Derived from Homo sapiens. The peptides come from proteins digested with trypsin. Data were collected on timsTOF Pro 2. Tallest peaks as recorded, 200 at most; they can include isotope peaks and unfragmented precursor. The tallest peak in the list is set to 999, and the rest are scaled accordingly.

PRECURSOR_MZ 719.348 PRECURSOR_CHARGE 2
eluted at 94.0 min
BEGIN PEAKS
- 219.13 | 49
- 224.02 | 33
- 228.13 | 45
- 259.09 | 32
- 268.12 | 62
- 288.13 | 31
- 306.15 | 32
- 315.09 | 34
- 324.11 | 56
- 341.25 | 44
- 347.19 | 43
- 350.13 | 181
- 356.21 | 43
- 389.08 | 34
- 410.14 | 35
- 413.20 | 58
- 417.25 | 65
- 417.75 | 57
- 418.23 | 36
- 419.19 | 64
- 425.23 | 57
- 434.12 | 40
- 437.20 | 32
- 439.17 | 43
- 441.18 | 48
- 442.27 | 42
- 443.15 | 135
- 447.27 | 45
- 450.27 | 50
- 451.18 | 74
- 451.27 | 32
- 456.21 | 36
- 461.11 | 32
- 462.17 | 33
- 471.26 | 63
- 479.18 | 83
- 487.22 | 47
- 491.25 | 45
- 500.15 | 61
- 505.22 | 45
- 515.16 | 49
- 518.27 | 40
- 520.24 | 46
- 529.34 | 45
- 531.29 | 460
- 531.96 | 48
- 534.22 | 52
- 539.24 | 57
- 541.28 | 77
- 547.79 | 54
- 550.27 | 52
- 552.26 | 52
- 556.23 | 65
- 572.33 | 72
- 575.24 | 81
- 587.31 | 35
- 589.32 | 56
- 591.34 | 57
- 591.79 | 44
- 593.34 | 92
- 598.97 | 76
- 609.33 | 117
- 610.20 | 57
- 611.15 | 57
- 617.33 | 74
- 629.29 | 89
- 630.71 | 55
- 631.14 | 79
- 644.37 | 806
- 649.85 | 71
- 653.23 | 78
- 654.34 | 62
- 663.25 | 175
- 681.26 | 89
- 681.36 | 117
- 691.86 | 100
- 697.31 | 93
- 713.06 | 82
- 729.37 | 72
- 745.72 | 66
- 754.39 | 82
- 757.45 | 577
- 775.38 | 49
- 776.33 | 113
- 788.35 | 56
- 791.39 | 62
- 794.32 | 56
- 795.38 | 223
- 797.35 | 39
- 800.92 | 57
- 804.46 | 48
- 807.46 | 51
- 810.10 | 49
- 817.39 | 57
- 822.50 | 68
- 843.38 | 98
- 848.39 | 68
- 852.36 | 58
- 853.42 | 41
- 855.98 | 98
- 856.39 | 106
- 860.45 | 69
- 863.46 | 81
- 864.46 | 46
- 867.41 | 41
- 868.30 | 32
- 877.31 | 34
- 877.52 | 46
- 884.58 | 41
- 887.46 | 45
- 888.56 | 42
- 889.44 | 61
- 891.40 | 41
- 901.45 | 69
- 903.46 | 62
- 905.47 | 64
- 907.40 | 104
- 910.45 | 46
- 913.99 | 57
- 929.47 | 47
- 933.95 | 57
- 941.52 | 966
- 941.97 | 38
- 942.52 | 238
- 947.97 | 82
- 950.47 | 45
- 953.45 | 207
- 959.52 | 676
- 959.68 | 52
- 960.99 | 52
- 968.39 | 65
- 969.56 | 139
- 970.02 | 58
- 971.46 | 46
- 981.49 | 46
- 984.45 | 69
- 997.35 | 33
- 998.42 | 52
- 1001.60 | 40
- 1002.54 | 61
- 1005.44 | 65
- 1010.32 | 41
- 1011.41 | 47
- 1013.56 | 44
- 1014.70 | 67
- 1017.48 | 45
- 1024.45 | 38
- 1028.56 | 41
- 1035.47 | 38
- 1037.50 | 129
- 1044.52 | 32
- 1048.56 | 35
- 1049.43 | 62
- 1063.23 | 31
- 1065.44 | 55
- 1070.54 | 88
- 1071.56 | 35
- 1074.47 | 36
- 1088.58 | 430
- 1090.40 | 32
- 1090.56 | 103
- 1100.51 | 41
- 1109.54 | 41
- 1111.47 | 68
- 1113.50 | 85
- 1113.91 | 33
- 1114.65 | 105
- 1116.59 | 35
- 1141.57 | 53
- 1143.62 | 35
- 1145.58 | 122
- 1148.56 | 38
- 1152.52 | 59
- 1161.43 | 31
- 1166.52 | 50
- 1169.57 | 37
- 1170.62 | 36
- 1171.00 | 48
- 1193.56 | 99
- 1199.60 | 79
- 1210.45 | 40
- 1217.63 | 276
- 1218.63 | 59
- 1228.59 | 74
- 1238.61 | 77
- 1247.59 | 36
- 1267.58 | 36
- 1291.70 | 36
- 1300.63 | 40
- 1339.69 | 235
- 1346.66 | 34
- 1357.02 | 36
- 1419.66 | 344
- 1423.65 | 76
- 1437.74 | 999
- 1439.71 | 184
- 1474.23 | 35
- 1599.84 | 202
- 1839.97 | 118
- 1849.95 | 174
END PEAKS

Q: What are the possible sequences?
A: {"GYEEW(+15.99)LLNEIR": 0.90}

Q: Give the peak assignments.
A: 350.13: b3 | 417.25: y3 | 451.18: a4 | 471.26: y7-H2O²⁺ | 479.18: b4 | 531.29: y4 | 644.37: y5 | 663.25: b5-H2O | 681.26: b5 | 757.45: y6 | 776.33: b6-H2O | 794.32: b6 | 941.52: y7-H2O | 942.52: y7-H2O M+1 | 959.52: y7 | 1071.56: y8-NH3 | 1088.58: y8 | 1199.60: y9-H2O | 1217.63: y9 | 1218.63: y9 M+1